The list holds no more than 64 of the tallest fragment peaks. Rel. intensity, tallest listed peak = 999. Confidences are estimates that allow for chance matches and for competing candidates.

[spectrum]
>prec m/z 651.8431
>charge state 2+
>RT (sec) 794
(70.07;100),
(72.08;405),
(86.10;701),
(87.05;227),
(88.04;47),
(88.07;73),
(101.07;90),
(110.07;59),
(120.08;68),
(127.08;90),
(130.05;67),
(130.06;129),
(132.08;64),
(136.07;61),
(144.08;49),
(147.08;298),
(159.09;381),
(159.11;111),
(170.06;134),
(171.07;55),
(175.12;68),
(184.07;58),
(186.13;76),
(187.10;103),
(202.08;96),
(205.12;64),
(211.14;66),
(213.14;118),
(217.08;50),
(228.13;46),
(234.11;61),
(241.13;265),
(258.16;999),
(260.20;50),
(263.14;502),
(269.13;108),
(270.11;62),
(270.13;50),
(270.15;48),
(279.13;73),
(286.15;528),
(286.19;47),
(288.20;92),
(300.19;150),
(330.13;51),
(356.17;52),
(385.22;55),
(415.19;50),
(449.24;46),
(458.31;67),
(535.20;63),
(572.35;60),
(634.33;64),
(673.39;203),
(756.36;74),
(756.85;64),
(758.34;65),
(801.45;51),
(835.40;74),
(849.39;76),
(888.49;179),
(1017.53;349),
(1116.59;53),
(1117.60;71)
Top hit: WVESQTNGIIR, probability 0.99
Elemental formula: C57H91N17O18 | Calculated monoisotopic mass: 1301.6728 Da | Intensity explained: 53% | Backbone bonds with an ion: 9 of 10 | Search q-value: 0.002 | Observed mass: 1301.672 Da | Residues the ladder does not order: G8-I9
Interpreted peaks: {"72.08": "Imm-V", "86.10": "Imm-L/I", "87.05": "Imm-N", "101.07": "Imm-Q", "159.09": "Imm-W", "175.12": "y1", "217.08": "int. ES", "258.16": "a2", "286.15": "b2", "288.20": "y2", "415.19": "b3", "458.31": "y4", "572.35": "y5", "673.39": "y6", "801.45": "y7", "888.49": "y8", "1017.53": "y9", "1116.59": "y10", "1117.60": "y10 isotope"}

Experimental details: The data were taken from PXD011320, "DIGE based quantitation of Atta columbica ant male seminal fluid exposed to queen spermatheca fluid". Proteolytic enzyme: trypsin. Source instrument: 6550 iFunnel Q-TOF LC/MS.